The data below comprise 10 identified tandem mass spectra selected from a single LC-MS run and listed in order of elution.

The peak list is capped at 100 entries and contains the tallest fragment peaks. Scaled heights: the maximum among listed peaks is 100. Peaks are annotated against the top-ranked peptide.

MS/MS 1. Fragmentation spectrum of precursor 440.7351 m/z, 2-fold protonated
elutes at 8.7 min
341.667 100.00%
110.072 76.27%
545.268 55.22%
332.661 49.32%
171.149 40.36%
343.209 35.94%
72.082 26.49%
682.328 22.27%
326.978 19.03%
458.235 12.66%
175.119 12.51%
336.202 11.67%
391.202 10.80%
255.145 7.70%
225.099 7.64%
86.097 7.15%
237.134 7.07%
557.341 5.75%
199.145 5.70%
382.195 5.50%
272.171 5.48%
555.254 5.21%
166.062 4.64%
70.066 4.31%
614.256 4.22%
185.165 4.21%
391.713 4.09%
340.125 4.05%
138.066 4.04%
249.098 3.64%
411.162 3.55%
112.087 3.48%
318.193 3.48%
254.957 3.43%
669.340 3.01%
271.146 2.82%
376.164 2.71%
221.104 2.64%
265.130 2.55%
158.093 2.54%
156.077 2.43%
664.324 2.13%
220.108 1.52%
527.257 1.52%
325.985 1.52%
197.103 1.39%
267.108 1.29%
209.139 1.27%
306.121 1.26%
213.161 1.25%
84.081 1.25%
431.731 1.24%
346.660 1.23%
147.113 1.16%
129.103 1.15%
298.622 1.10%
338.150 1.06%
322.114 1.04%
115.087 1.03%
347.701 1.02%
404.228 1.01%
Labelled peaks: y1 = 175.119, y2 = 272.171, y3 = 343.209, y4 = 458.235, y5 = 545.268, y6 = 682.328, y6^2 = 341.667, y7^2 = 391.202, b2 = 199.145, b3 = 336.202, y1-17 = 158.093, y2-17 = 255.145, y5-18 = 527.257, y6-18^2 = 332.661, y7-18^2 = 382.195, b3-18 = 318.193, a2 = 171.149, precursor-18^2 = 431.731, int(HS-28) = 197.103, int(VH-28) = 209.139, int(HS) = 225.099, int(VH) = 237.134, int(HSD-18) = 322.114, int(HSD) = 340.125, int(HSDA) = 411.162, immonium P = 70.066, immonium V = 72.082, immonium H = 110.072, immonium R-17 = 112.087
Sequence: VVHSDAPR
Confidence: 0.99
Matched intensity: 84% | Taxon: Frankia alni | Cleavage: one end was not made by the enzyme

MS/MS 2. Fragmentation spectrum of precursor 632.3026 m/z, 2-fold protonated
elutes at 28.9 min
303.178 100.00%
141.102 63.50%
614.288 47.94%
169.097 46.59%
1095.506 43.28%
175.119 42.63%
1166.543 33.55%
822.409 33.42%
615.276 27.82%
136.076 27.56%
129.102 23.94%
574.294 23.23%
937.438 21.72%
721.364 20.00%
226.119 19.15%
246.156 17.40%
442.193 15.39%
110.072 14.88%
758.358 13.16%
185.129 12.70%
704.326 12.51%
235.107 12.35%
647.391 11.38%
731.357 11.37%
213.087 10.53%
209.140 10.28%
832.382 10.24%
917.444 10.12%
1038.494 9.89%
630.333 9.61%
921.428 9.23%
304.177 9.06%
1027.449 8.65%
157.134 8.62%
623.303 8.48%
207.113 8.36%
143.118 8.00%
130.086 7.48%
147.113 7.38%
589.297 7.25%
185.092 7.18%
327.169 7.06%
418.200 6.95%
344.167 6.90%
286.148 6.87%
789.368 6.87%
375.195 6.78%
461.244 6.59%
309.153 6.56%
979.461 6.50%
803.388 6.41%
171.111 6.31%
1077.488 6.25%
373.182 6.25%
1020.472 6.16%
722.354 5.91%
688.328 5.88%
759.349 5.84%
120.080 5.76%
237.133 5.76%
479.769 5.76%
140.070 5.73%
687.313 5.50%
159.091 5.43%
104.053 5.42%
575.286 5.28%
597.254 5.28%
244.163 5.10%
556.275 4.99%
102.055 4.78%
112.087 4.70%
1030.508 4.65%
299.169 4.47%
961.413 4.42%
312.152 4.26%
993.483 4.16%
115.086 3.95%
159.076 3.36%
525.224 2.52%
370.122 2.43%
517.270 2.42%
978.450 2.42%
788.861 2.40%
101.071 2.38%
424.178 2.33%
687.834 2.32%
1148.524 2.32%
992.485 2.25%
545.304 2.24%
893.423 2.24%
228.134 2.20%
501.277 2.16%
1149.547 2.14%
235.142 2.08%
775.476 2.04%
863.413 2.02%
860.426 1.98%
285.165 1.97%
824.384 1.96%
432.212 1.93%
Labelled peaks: y1 = 175.119, y2 = 303.178, y3 = 418.200, y4 = 517.270, y5 = 574.294, y6 = 721.364, y7 = 822.409, y8 = 937.438, y9 = 1038.494, y10 = 1095.506, y11 = 1166.543, b2 = 169.097, b3 = 226.119, b4 = 327.169, b5 = 442.193, y2-18 = 285.165, y2-17 = 286.148, y9-18 = 1020.472, y10-18 = 1077.488, y11-18 = 1148.524, b4-18 = 309.153, a2 = 141.102, a4 = 299.169, precursor-18^2 = 623.303, int(GT) = 159.076, immonium Q = 101.071, immonium R-17 = 112.087, immonium F = 120.080
Sequence: PAGTDTFGVDQR
Confidence: 0.99
Matched intensity: 50% | Taxon: Frankia alni

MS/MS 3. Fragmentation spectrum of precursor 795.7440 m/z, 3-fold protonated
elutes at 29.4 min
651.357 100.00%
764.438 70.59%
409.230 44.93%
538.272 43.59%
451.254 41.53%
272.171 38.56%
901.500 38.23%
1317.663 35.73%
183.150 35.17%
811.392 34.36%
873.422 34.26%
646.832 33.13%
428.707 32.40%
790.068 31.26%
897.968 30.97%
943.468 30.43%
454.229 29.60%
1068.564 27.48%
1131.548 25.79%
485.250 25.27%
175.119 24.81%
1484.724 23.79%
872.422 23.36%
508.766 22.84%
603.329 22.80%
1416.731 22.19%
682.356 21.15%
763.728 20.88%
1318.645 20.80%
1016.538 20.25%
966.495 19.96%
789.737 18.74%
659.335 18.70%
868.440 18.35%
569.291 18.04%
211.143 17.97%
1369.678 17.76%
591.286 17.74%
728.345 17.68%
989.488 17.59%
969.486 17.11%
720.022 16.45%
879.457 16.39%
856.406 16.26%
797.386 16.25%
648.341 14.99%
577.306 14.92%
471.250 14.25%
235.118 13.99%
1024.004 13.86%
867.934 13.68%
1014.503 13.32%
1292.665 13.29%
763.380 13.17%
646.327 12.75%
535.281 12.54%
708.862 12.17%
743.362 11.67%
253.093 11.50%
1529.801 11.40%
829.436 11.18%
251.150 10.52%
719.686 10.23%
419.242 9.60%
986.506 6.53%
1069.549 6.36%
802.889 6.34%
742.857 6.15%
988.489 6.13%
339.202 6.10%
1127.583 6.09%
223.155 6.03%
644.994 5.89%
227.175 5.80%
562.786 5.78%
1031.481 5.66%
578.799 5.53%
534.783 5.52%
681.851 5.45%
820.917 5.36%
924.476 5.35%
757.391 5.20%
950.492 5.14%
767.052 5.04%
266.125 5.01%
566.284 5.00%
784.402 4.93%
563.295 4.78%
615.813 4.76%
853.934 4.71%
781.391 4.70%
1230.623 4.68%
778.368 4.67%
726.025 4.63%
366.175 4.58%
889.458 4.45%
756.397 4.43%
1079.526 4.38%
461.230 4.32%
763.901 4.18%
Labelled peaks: y1 = 175.119, y2 = 272.171, y3 = 409.230, y4 = 538.272, y5 = 651.357, y6 = 764.438, y7 = 901.500, y7^2 = 451.254, y8 = 1016.538, y8^2 = 508.766, y9 = 1131.548, y9^2 = 566.284, y10 = 1230.623, y10^2 = 615.813, y11 = 1317.663, y11^2 = 659.335, y12 = 1416.731, y12^2 = 708.862, y13 = 1529.801, y14^2 = 829.436, y15^2 = 897.968, y16^2 = 966.495, y17^2 = 1024.004, b2 = 211.143, b3 = 339.202, b4 = 454.229, b5 = 591.286, b6 = 728.345, b7 = 856.406, b7^2 = 428.707, b8 = 969.486, b8^2 = 485.250, b9 = 1068.564, b9^2 = 534.783, b12 = 1369.678, b13 = 1484.724, b13^2 = 742.857, b14^2 = 811.392, b15^2 = 867.934, b16^2 = 924.476, y13-18^2 = 756.397, y14-17^2 = 820.917, y15-17^2 = 889.458, y18-17^2 = 1079.526, b10-18^2 = 569.291, b14-17^2 = 802.889, a2 = 183.150, a5 = 563.295, precursor-18^3 = 789.737, precursor-17^3 = 790.068, int(HL-28) = 223.155, int(LI) = 227.175, int(HP) = 235.118, int(HL) = 251.150, int(DH) = 253.093, int(HQ) = 266.125, int(DHL) = 366.175, b15^2 iso1 = 868.440
Sequence: PLQDHHQIVSVDDHLIEHPR
Confidence: 0.99
Matched intensity: 70% | Taxon: Frankia alni | Cleavage: one end was not made by the enzyme

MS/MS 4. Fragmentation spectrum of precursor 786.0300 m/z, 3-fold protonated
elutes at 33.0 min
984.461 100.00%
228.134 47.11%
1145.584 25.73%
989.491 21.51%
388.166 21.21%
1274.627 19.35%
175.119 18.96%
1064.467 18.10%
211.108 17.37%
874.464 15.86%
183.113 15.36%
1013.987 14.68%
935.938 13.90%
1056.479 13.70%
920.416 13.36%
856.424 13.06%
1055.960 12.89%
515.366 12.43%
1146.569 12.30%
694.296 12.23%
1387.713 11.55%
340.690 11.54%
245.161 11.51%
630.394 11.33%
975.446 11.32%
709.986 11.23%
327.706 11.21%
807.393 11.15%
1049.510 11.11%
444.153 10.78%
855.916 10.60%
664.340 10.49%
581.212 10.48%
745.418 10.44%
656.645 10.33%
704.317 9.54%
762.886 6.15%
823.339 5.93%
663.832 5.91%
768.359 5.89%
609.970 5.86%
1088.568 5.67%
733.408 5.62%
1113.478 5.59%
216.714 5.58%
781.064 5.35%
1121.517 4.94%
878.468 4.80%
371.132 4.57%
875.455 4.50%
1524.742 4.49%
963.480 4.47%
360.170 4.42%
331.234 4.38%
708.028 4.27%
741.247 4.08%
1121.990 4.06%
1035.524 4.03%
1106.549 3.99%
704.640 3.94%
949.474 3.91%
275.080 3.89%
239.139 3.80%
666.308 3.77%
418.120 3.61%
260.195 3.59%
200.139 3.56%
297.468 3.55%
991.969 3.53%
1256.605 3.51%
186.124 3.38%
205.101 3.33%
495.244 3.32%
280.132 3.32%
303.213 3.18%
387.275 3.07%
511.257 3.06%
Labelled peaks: y2 = 303.213, y4 = 515.366, y5 = 630.394, y6 = 745.418, y7 = 874.464, y8 = 989.491, y8^2 = 495.244, y9 = 1088.568, y10 = 1145.584, y11 = 1274.627, y12 = 1387.713, y13 = 1524.742, y13^2 = 762.886, y15^2 = 855.916, y16^2 = 935.938, y17^2 = 984.461, y17^3 = 656.645, y18^2 = 1064.467, y18^3 = 709.986, y19^2 = 1121.517, b2 = 228.134, b3 = 388.166, y11-18 = 1256.605, y17-18^2 = 975.446, y18-17^2 = 1055.960, b2-17 = 211.108, b3-17 = 371.132, a2 = 200.139, a3 = 360.170, int(NC[+57.0215]) = 275.080, int(C[+57.0215]PC[+57.0215]) = 418.120, int(PC[+57.0215]GE) = 444.153, int(PC[+57.0215]GEH) = 581.212, int(PC[+57.0215]GEHI) = 694.296, y15^2 iso1 = 856.424
Sequence: LNC[+57.0215]PC[+57.0215]GEHIEGVDEDDLVRK isolated at M+1
Confidence: 0.99
Matched intensity: 63% | Taxon: Frankia alni

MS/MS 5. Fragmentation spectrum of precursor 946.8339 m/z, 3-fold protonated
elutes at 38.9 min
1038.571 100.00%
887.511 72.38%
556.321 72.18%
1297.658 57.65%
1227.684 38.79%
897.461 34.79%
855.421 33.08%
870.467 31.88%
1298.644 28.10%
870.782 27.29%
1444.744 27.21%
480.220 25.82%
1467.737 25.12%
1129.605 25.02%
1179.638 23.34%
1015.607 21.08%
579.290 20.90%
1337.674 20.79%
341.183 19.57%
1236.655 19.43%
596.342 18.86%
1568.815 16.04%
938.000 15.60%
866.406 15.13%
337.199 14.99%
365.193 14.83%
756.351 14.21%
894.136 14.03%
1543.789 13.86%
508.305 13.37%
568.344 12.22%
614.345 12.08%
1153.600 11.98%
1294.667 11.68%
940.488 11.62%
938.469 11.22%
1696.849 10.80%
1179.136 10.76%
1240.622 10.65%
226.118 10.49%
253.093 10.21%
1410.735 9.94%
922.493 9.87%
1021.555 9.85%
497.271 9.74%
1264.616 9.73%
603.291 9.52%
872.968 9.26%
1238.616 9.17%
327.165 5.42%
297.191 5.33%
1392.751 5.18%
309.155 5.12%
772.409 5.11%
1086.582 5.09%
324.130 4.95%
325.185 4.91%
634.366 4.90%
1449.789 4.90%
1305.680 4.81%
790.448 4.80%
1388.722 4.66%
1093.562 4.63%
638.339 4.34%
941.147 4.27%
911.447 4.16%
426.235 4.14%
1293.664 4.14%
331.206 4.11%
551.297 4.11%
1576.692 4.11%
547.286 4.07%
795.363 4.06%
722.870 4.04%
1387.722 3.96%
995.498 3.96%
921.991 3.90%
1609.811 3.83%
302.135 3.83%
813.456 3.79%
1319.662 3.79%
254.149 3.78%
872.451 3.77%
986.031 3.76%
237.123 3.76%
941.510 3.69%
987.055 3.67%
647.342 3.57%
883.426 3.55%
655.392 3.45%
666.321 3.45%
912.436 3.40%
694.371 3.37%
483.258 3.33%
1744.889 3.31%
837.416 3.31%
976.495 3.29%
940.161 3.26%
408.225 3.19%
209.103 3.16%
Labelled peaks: y6 = 634.366, y8 = 790.448, y9 = 887.511, y10 = 1015.607, y10^2 = 508.305, y12 = 1227.684, y12^2 = 614.345, y13 = 1387.722, y13^2 = 694.371, y14 = 1444.744, y14^2 = 722.870, y15 = 1543.789, y15^2 = 772.409, y17^2 = 872.451, y18^2 = 921.991, y19^2 = 986.031, y20^2 = 1021.555, y22^2 = 1129.605, y23^2 = 1179.136, y24^2 = 1236.655, y26^3 = 894.136, b4 = 365.193, b5 = 480.220, b6 = 579.290, b7 = 666.321, b8 = 795.363, b9 = 866.406, b11 = 1093.562, b11^2 = 547.286, b13 = 1293.664, b13^2 = 647.342, b14 = 1392.751, b15 = 1449.789, b16 = 1609.811, b18^2 = 911.447, y9-17 = 870.467, b10-18 = 976.495, b13-18^2 = 638.339, a4 = 337.199, a6 = 551.297, precursor-18^3 = 940.161, precursor-17^3 = 940.488, int(PGV) = 254.149, int(DVS) = 302.135, int(AHD) = 324.130, int(PGVA) = 325.185, int(PDK) = 341.183, y18^2 iso1 = 922.493, y23^2 iso1 = 1179.638, b13 iso1 = 1294.667, y13 iso1 = 1388.722
Sequence: GVAHDVSEAKVTVVGC[+57.0215]PDKPGVAAAVFR isolated at M+2
Confidence: 0.99
Matched intensity: 46% | Taxon: Frankia alni

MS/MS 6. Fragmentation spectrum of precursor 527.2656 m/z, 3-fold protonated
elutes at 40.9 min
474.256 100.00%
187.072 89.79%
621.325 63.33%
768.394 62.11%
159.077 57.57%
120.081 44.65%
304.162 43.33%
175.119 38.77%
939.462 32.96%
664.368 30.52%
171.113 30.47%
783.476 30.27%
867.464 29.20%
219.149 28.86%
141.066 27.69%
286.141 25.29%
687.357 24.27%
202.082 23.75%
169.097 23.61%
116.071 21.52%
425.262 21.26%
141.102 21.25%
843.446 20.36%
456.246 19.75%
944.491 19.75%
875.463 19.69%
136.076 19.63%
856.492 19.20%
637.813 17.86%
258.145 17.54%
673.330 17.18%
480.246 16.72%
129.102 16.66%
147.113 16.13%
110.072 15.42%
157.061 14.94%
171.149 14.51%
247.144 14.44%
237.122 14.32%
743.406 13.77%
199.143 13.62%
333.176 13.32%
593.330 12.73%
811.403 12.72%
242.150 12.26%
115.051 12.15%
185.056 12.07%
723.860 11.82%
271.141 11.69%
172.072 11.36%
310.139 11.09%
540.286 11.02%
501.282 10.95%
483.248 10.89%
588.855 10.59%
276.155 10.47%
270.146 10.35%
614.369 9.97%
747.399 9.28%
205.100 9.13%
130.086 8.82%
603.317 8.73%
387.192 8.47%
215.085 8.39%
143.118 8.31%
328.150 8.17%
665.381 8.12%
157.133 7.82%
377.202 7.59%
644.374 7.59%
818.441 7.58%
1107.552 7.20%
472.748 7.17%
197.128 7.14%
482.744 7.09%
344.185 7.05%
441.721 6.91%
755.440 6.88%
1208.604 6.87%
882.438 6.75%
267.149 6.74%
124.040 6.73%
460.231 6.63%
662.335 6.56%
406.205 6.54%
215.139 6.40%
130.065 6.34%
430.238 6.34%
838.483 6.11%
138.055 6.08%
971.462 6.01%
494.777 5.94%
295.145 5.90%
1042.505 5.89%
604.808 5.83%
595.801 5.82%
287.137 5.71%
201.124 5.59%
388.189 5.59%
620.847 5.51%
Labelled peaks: y1 = 175.119, y3 = 425.262, y4 = 540.286, y5 = 687.357, y5^2 = 344.185, y7 = 843.446, y8 = 944.491, y8^2 = 472.748, y9 = 1107.552, y10 = 1208.604, y10^2 = 604.808, b2 = 202.082, y10-18^2 = 595.801, b2-17 = 185.056, a3 = 271.141, immonium H = 110.072, immonium F = 120.081, immonium Y = 136.076
Sequence: SNPATYTGVFDHIR isolated at M+2
Confidence: 0.99
Matched intensity: 18% | Taxon: Frankia alni

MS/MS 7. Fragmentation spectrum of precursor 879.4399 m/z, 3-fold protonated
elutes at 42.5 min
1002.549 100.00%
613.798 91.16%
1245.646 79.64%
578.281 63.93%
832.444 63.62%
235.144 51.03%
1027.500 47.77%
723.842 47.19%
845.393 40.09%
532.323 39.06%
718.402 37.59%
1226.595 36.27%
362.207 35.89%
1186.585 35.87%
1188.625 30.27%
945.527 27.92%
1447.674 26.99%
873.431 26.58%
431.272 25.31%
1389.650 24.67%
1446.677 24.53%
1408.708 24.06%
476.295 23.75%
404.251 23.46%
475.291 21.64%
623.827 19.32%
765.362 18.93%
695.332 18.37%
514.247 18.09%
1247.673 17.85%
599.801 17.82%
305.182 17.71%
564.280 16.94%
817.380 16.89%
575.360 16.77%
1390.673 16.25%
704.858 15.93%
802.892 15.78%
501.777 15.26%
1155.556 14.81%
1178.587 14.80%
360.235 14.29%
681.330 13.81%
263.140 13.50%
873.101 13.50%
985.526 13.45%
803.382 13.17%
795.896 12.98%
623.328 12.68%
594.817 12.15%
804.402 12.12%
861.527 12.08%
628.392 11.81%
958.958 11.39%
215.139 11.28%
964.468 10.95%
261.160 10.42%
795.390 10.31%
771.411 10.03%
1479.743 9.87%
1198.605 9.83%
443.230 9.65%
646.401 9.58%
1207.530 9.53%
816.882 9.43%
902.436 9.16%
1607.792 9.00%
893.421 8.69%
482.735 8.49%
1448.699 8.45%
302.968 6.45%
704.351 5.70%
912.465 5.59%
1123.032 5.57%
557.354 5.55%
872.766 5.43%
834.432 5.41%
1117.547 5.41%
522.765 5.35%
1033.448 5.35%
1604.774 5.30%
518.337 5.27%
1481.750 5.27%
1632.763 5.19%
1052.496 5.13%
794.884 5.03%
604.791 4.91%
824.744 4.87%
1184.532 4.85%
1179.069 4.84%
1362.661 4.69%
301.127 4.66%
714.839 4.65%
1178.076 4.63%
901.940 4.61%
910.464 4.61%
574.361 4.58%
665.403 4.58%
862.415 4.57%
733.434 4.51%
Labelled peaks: y3 = 360.235, y4 = 431.272, y5 = 532.323, y6 = 718.402, y7 = 832.444, y8 = 945.527, y9 = 1002.549, y9^2 = 501.777, y10 = 1188.625, y10^2 = 594.817, y11 = 1245.646, y11^2 = 623.328, y12 = 1408.708, y12^2 = 704.858, y13 = 1479.743, y14 = 1607.792, y14^2 = 804.402, y21^2 = 1186.585, b2 = 263.140, b5 = 514.247, b8 = 912.465, b9 = 1027.500, b10 = 1155.556, b10^2 = 578.281, b11 = 1226.595, b11^2 = 613.798, b12 = 1389.650, b12^2 = 695.332, b13 = 1446.677, b13^2 = 723.842, b14 = 1632.763, b14^2 = 816.882, b15^2 = 845.393, b16^2 = 901.940, b17^2 = 958.958, y9-17 = 985.526, y14-17^2 = 795.896, y21-17^2 = 1178.076, b11-18^2 = 604.791, b13-18^2 = 714.839, b16-17^2 = 893.421, a2 = 235.144, a11 = 1198.605, precursor-18^3 = 872.766, precursor-17^3 = 873.101, int(NW) = 301.127, y11^2 iso1 = 623.827, b14^2 iso1 = 817.380, precursor-17^3 iso1 = 873.431, b16^2 iso1 = 902.436, y21-17^2 iso1 = 1178.587, b13 iso1 = 1447.674
Sequence: YVGGHRELDQAYGWGLNWTAGRK isolated at M+2
Confidence: 0.99
Matched intensity: 72% | Taxon: Frankia alni

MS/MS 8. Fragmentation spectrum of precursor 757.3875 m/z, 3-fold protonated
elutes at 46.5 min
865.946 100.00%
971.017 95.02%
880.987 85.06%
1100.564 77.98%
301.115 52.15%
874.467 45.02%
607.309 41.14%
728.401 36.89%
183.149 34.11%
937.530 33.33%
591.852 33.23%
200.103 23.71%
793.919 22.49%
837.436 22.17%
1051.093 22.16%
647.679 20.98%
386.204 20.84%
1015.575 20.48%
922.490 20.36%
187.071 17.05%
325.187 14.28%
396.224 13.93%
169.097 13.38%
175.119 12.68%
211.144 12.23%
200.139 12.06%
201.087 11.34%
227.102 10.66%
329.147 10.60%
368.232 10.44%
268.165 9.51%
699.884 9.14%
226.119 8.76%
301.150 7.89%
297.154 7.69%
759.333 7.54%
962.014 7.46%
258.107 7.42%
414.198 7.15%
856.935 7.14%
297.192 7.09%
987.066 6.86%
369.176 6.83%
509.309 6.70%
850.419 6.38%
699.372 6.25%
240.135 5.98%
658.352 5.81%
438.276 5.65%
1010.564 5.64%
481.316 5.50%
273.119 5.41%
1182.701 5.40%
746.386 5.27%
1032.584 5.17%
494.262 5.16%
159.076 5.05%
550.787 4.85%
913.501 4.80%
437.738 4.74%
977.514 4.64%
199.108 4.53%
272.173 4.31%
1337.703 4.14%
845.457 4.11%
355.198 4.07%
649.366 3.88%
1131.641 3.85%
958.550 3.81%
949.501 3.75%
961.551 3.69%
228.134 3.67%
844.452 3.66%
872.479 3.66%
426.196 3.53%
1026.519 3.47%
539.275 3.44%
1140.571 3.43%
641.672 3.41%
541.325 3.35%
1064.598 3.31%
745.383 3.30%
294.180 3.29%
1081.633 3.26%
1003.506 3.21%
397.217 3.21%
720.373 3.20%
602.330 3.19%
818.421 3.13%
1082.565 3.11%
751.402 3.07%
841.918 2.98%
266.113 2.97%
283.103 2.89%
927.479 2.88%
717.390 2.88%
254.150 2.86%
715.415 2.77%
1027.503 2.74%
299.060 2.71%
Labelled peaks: y1 = 175.119, y2 = 272.173, y5 = 602.330, y6 = 715.415, y10^2 = 541.325, y11 = 1182.701, y11^2 = 591.852, y12^2 = 649.366, y13^2 = 699.884, y14^2 = 728.401, y15^2 = 793.919, y16^2 = 837.436, y17^2 = 865.946, y18^2 = 922.490, y19^2 = 971.017, b3 = 200.103, b4 = 329.147, b5 = 426.196, b6 = 539.275, y17-18^2 = 856.935, y19-18^2 = 962.014, y20-18^2 = 1026.519, a4 = 301.150, int(GAE) = 258.107, int(PIG) = 268.165, int(PIGS) = 355.198
Sequence: AGAEPIGSMGTDTPVAVLSSRPR isolated at M+1
Confidence: 0.90
Matched intensity: 36% | Taxon: Frankia alni

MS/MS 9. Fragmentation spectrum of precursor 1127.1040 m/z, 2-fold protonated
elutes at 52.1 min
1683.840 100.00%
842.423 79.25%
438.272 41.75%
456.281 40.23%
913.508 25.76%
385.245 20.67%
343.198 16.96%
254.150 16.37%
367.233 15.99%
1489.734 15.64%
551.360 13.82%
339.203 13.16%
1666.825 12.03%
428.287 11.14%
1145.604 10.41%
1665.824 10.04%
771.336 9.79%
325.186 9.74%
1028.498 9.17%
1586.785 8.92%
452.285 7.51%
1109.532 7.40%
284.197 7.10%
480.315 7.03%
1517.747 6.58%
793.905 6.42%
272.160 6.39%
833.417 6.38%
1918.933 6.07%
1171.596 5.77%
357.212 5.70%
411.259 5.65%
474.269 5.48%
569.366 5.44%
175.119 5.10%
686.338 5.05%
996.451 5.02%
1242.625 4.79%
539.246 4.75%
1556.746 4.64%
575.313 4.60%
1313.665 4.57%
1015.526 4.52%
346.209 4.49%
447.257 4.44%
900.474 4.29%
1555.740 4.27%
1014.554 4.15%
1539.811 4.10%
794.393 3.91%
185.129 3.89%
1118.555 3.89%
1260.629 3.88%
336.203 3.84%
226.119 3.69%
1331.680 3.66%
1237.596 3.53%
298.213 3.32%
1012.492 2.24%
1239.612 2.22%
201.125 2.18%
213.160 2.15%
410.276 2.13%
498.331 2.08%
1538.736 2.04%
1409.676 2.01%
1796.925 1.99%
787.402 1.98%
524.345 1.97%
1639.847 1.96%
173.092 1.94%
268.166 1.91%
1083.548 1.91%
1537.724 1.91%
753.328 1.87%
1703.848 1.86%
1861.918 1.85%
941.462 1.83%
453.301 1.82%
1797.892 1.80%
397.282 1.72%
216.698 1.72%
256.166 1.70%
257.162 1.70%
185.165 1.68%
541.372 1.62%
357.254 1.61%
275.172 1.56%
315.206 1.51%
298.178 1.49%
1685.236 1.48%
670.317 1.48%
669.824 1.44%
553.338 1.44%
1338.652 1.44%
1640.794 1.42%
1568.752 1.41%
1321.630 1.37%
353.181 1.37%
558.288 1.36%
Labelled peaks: y2 = 275.172, y3 = 346.209, y4 = 447.257, y5 = 575.313, y8 = 913.508, y9 = 1014.554, y10 = 1145.604, y11 = 1260.629, y14 = 1489.734, y15 = 1586.785, y15^2 = 793.905, y16 = 1683.840, y16^2 = 842.423, y17 = 1796.925, b2 = 173.092, b3 = 272.160, b4 = 385.245, b5 = 456.281, b6 = 569.366, y2-18 = 257.162, y5-17 = 558.288, y11-18 = 1242.625, y12-18 = 1313.665, y16-18 = 1665.824, y16-17 = 1666.825, y16-18^2 = 833.417, b3-18 = 254.150, b4-18 = 367.233, b5-18 = 438.272, b6-18 = 551.360, a5 = 428.287, a6 = 541.372, int(IA) = 185.129, int(VI-28) = 185.165, int(TV) = 201.125, int(VI) = 213.160, int(PQ) = 226.119, int(VIA) = 284.197, int(IAI) = 298.213, int(IQT-18) = 325.186, int(PQI) = 339.203, int(IQT) = 343.198, int(PPGT) = 353.181, int(VIAI) = 397.282, int(PPGTAD) = 539.246
Sequence: ATVIAIPPGTADMTPQIQTAQK isolated at M+1
Confidence: 0.99
Matched intensity: 75% | Taxon: Frankia alni

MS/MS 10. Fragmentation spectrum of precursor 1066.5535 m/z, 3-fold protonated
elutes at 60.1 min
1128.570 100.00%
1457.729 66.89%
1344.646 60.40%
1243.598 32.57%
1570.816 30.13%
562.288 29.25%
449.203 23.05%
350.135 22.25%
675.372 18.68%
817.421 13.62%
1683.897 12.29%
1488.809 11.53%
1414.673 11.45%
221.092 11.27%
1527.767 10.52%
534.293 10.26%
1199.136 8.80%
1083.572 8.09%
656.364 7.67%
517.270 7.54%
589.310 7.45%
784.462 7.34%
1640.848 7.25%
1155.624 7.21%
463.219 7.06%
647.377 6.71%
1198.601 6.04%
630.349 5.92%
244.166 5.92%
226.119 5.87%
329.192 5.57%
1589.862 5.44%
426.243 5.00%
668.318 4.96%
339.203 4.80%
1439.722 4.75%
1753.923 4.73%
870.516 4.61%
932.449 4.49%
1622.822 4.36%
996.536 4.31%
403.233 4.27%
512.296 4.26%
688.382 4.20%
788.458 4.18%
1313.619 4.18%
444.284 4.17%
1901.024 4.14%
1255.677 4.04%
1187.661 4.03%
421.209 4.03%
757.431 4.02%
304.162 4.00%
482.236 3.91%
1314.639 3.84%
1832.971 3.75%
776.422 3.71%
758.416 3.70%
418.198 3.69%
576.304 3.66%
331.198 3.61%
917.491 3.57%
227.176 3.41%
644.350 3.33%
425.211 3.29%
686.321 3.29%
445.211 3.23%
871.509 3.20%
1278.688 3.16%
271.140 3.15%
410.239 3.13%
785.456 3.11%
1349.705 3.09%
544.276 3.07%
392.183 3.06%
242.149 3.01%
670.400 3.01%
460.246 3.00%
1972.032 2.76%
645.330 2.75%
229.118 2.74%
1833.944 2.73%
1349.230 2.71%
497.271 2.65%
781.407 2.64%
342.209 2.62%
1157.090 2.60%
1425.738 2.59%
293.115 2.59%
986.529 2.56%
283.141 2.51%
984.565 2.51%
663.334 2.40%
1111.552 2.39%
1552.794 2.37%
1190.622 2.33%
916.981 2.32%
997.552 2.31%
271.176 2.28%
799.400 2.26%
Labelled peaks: y2 = 244.166, y3 = 331.198, y4 = 444.284, y6 = 656.364, y7 = 784.462, y9 = 996.536, y10 = 1083.572, y11 = 1198.601, y12 = 1313.619, y13 = 1414.673, y14 = 1527.767, y15 = 1640.848, y16 = 1753.923, y17 = 1901.024, y18 = 1972.032, y18^2 = 986.529, y21^2 = 1155.624, y22^2 = 1199.136, y23^2 = 1255.677, b8 = 686.321, b9 = 799.400, b12 = 1111.552, y15-18 = 1622.822, y22-17^2 = 1190.622, b6-18 = 425.211, b7-18 = 482.236, b8-18 = 668.318, b9-18 = 781.407, b15-17 = 1425.738
Sequence: AAAAGTGWISPQLAFLLLTDDSPDKPDLSPK isolated at M+2
Confidence: 0.99
Matched intensity: 18% | Taxon: Frankia alni

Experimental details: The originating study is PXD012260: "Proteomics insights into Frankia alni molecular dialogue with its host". Species sampled: Frankia alni ACN14a. Experimental condition: strain: ACN14a. Proteins were subjected to digestion with trypsin. Instrument for these spectra: Q Exactive.